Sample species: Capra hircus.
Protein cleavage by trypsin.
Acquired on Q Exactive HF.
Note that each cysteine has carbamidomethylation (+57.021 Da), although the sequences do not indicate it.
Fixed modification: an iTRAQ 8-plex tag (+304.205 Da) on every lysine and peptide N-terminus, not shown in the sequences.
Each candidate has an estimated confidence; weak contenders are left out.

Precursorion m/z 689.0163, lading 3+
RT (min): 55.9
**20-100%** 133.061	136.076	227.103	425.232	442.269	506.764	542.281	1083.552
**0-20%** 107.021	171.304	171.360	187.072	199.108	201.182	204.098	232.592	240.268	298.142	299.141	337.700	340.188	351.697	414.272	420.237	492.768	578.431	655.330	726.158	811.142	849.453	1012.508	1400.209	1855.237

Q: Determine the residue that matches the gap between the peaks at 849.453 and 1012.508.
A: The distance between the peaks is 163.055, which fits the residue mass of tyrosine (Y), 163.063.

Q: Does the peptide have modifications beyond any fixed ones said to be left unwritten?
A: No, none.

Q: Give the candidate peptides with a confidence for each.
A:
- HPYFYAPELLYYAN	0.99

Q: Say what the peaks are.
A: 133.061 (y1), 204.098 (y2), 442.269 (b1), 351.697 (b3^2+), 849.453 (b4), 425.232 (b4^2+), 1012.508 (b5), 506.764 (b5^2+), 1083.552 (b6), 542.281 (b6^2+), 655.330 (b8^2+), 187.072 (y2-NH3), 414.272 (a1), 199.108 (int(PE-CO)), 227.103 (int(PE)), 298.142 (int(APE)), 340.188 (int(PEL)), 136.076 (imm(Y))

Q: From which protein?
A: Albumin (ALB, P02769, Bos taurus), residues 169 to 182; it is shared, with other genes numbering 3.

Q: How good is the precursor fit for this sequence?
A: Error -1.4 ppm vs. calculated m/z 689.0173.